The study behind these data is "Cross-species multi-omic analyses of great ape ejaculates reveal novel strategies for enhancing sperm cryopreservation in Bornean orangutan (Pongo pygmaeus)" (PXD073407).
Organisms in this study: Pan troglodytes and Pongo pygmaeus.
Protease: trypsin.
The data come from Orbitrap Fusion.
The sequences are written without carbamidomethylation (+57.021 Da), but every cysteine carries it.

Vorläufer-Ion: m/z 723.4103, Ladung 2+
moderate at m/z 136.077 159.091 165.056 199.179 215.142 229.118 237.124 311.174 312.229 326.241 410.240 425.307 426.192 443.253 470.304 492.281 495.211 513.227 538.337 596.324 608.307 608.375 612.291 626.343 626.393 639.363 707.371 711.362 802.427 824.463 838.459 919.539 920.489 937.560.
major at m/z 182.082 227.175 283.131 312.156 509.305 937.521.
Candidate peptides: {"ILVVSNPVDILTY": "95%"}
Molecular formula: C68H112N14O20 | Precursor error: -8.1 ppm | Observed mass: 1444.806 Da
Annotation: {"136.077": "Y immonium", "182.082": "y1", "199.179": "a2", "227.175": "b2", "229.118": "int(DI)", "283.131": "y2", "311.174": "int(NPV)", "312.156": "int(PVD)", "312.229": "int(LVV)", "326.241": "b3", "425.307": "b4", "443.253": "int(DILT)", "509.305": "y4", "608.375": "b6-H2O", "626.393": "b6", "802.427": "y7-H2O", "919.539": "b9-H2O", "937.521": "b9"}